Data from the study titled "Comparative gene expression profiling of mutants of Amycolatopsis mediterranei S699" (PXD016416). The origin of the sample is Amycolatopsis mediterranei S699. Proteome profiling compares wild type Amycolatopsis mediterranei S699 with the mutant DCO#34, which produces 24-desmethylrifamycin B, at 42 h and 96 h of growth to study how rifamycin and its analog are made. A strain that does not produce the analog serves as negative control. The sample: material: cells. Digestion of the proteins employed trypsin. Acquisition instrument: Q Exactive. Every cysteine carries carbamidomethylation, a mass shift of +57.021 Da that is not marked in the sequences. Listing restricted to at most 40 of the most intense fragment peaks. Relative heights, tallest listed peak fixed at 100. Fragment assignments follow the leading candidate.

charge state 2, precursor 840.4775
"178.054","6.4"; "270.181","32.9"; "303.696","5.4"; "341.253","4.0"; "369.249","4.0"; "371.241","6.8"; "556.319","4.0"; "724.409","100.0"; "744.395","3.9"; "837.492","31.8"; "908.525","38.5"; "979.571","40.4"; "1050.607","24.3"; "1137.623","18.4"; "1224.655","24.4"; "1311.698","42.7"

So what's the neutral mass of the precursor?
From (m/z − 1.00728) × 2 we get 1678.940 Da.

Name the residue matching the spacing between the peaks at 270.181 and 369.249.
The gap amounts to 99.068; the matching residue is valine (V) at residue mass 99.068.

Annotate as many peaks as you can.
371.241 -> y3, 556.319 -> y5, 724.409 -> y7, 837.492 -> y8, 908.525 -> y9, 979.571 -> y10, 1050.607 -> y11, 1137.623 -> y12, 1224.655 -> y13, 1311.698 -> y14, 270.181 -> b3, 369.249 -> b4, 341.253 -> a4

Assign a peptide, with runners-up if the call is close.
VGLVSSSAAALPAGQPVR
Probability correct: 99%

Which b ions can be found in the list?
b3 and b4.

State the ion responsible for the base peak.
m/z 724.409 is assigned as y7, that is, the last 7 residues (PAGQPVR), charge 1+.

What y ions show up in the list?
y3, y5, y7, y8, y9, y10, y11, y12, y13 and y14.